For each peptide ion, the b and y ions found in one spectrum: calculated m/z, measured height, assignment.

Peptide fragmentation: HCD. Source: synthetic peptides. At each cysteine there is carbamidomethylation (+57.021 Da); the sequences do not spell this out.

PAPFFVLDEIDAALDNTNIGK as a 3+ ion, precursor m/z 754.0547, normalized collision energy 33
147.113   0.462 y1
159.113   0.095 y3++
169.097   0.229 b2
204.134   0.495 y2
266.150   0.137 b3
317.218   0.172 y3
413.218   0.253 b4
431.261   0.177 y4
532.309   0.163 y5
560.287   0.525 b5
646.352   0.290 y6
659.355   0.897 b6
761.379   1.000 y7
772.439   0.302 b7
874.463   0.723 y8
887.466   0.252 b8
924.473   0.088 y17++
945.500   0.441 y9
1016.509   0.492 b9
1129.593   0.063 b10
1131.564   0.468 y11
1244.620   0.332 b11
1244.648   0.332 y12
1315.657   0.102 b12
1386.694   0.054 b13

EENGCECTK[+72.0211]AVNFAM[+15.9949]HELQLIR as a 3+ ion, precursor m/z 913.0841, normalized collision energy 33
175.119   0.442 y1
259.092   0.119 b2
288.203   0.345 y2
529.346   1.000 y4
642.430   0.831 y5
1055.567   0.046 y8

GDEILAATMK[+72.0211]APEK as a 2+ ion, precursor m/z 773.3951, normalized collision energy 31
147.113   0.468 y1
173.056   0.064 b2
302.098   0.701 b3
373.208   1.000 y3
415.182   0.320 b4
444.245   0.405 y4
528.266   0.146 b5
587.295   0.063 b11++
644.361   0.166 y5
700.342   0.100 b13++
775.402   0.095 y6
876.450   0.332 y7
947.487   0.792 y8
1018.524   0.662 y9
1102.545   0.044 b10
1131.608   0.141 y10
1173.582   0.028 b11
1244.692   0.075 y11
1270.635   0.061 b12

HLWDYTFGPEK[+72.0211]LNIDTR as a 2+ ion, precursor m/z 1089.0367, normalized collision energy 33
175.119   0.112 y1
251.150   1.000 b2
276.167   0.834 y2
391.194   0.073 y3
437.230   0.154 b3
504.278   0.042 y4
552.257   0.217 b4
579.312   0.015 y9++
618.321   0.084 y5
715.320   0.090 b5
731.405   0.070 y6
816.367   0.058 b6
931.521   0.127 y7
963.436   0.057 b7
1020.457   0.053 b8
1060.563   0.026 y8
1157.616   0.277 y9
1214.638   0.568 y10
1246.553   0.018 b10
1361.706   0.340 y11
1446.669   0.025 b11
1462.754   0.324 y12
1559.753   0.021 b12
1625.817   0.273 y13
1673.796   0.013 b13
1740.844   0.244 y14
1901.907   0.019 b15
1926.923   0.385 y15

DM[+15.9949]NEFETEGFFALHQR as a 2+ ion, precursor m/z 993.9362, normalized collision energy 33
175.119   0.998 y1
263.070   0.716 b2
303.178   0.460 y2
377.113   0.363 b3
440.236   0.853 y3
506.155   0.568 b4
553.320   0.372 y4
624.358   0.440 y5
771.426   0.408 y6
918.494   0.254 y7
975.516   1.000 y8
1104.558   0.431 y9
1205.606   0.747 y10
1334.649   0.499 y11
1481.717   0.342 y12
1610.760   0.113 y13

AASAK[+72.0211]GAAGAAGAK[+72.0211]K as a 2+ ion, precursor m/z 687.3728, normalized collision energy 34
143.081   0.022 b2
147.113   0.150 y1
301.151   0.022 b4
315.166   0.029 b7++
347.229   0.406 y2
373.214   0.033 y8++
408.732   0.018 y9++
418.266   0.029 y3
501.267   0.031 b5
537.301   0.130 y11++
558.288   0.157 b6
617.362   0.305 y6
629.325   0.192 b7
651.854   0.023 y14++
745.420   0.466 y8
757.384   0.056 b9
816.457   1.000 y9
873.479   0.556 y10
1027.517   0.034 b13
1073.595   0.179 y11
1227.633   0.017 b14